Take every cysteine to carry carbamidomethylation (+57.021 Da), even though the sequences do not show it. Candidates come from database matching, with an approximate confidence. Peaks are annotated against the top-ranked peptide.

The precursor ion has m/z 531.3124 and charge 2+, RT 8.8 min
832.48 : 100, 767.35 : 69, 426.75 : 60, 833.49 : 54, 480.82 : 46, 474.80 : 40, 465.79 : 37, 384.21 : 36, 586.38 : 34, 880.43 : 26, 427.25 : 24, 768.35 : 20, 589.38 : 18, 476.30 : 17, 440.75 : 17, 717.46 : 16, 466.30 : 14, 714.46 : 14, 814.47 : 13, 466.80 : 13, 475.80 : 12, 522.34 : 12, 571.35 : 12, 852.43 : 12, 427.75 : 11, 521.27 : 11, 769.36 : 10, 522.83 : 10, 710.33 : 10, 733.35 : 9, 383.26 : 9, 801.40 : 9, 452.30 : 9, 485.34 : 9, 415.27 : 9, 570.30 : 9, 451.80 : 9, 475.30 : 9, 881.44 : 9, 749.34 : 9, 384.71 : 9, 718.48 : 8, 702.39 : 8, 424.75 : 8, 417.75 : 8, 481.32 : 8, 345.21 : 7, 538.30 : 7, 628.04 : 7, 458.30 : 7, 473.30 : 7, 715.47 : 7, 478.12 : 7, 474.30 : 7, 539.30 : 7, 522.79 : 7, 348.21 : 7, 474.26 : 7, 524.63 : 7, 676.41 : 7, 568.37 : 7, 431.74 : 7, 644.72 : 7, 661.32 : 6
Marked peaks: 348.21 -> y3 | 476.30 -> y4 | 589.38 -> y5 | 717.46 -> y6 | 832.48 -> y7 | 480.82 -> y8^2 | 345.21 -> b3 | 473.30 -> b4 | 586.38 -> b5 | 714.46 -> b6 | 801.40 -> b7 | 465.79 -> b8^2 | 458.30 -> y4-H2O | 571.35 -> y5-H2O | 814.47 -> y7-H2O | 568.37 -> b5-H2O | 522.34 -> prec-H2O^2 | 715.47 -> b6 M+1 | 718.48 -> y6 M+1 | 833.49 -> y7 M+1
Call: TKDKLKSEL, almost certain, 99%
Error: -2.4 ppm
Explained intensity: 42%
Cleavages seen: 8 of 8
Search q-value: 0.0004
Protein's organism: Homo sapiens
Order taken from the database: none

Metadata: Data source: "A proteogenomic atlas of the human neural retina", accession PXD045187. The sample was sourced from Homo sapiens. Experimental condition: material: neural retina; clinical group: healthy (no visual impairment). Digested with chymotrypsin. Instrument | timsTOF Pro 2. The fragment scans are low resolution (about ±0.5 m/z).